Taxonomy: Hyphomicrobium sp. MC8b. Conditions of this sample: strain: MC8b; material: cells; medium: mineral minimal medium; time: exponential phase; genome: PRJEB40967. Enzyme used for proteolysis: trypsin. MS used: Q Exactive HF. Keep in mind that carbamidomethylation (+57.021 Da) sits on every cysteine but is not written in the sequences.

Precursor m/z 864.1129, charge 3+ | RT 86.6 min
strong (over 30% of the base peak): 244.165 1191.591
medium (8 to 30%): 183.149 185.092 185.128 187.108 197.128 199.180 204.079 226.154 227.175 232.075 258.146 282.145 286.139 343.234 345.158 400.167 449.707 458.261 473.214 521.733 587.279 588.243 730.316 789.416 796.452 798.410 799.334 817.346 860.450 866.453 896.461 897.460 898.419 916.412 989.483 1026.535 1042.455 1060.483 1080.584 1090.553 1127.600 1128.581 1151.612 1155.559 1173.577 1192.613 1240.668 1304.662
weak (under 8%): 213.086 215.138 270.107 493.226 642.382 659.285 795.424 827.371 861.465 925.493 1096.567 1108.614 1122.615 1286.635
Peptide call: CALQDAASVSGLLITTEAM(ox)IADVPK
Estimated confidence: 99%
Not ruled out: none
Calculated mass: 2589.3030 Da | Precursor mass error: +5.4 ppm | Share of listed intensity explained: 67% | Cleavages seen: 19 of 24 | Residues whose order the peaks leave open: C1-A2, S10-G11, I20-A21, P24-K25
Explained peaks: {"185.128": "internal-AL", "187.108": "internal-SV", "197.128": "internal-VP", "199.180": "internal-LL-CO", "204.079": "a2", "215.138": "internal-IT", "226.154": "y2-H2O", "227.175": "internal-LL", "232.075": "b2", "244.165": "y2", "258.146": "internal-ASV", "286.139": "internal-ADV", "343.234": "y3", "345.158": "b3", "458.261": "y4", "473.214": "b4", "588.243": "b5", "642.382": "y6", "659.285": "b6", "730.316": "b7", "789.416": "y7", "796.452": "y8-CH4SO", "799.334": "b8-H2O", "817.346": "b8", "860.450": "y8", "898.419": "b9-H2O", "916.412": "b9", "925.493": "y9-CH4SO", "989.483": "y9", "1042.455": "b11-H2O", "1060.483": "b11", "1090.553": "y10", "1155.559": "b12-H2O", "1191.591": "y11", "1240.668": "y12-CH4SO", "1286.635": "b13", "1304.662": "y12"}